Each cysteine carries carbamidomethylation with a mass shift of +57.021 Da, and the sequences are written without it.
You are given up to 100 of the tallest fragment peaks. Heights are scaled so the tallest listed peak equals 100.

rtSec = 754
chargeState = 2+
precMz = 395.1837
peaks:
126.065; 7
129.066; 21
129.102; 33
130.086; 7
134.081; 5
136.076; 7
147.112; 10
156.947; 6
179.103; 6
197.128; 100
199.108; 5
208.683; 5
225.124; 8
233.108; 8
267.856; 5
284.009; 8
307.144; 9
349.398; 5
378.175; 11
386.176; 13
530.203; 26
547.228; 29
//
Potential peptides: {"VPNGDCK": "85%"}
PTMs: only the fixed ones; Monoisotopic mass: 788.3487 Da; Error: +5.3 ppm; Matched intensity: 51%; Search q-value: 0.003; Protein: Angio-associated migratory cell protein (AAMP, Q13685); Location: 203-209; Taxon: Homo sapiens; Neutral mass: 788.353 Da; Residues the ladder does not order: V1-P2, N3-D5
Annotated peaks: [(197.128, "b2"), (129.102, "y1-H2O"), (386.176, "precursor-H2O(2+)"), (147.112, "y1"), (307.144, "y2"), (130.086, "y1-NH3")]

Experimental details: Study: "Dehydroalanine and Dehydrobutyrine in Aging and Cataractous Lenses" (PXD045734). Sample species: Homo sapiens. Recorded for this sample: material: lens fiber cells; extract: urea-insoluble fraction; lens region: inner nucleus. Proteins were digested with trypsin. MS2 spectra: HCD, acquired on Q Exactive.